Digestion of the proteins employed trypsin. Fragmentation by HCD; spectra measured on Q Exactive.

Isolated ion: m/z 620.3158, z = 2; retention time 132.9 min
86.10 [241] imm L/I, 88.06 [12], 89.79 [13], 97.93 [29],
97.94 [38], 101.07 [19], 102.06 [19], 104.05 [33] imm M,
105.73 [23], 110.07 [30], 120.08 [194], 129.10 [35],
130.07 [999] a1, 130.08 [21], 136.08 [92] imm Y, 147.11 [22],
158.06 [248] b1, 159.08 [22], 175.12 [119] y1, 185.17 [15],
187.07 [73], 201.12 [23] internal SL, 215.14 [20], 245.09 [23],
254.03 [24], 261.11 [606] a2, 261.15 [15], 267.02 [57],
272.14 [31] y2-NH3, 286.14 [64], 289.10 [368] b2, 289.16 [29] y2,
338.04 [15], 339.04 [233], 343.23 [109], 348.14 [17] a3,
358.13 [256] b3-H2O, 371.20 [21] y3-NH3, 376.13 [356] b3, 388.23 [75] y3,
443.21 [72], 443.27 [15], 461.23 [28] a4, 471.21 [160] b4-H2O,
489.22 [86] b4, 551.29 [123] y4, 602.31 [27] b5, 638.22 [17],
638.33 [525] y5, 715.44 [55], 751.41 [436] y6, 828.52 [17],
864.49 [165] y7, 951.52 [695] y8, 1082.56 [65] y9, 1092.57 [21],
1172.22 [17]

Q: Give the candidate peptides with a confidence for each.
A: [Delta:H(2)C(2)]-MMSLLSYVNR (fairly confident)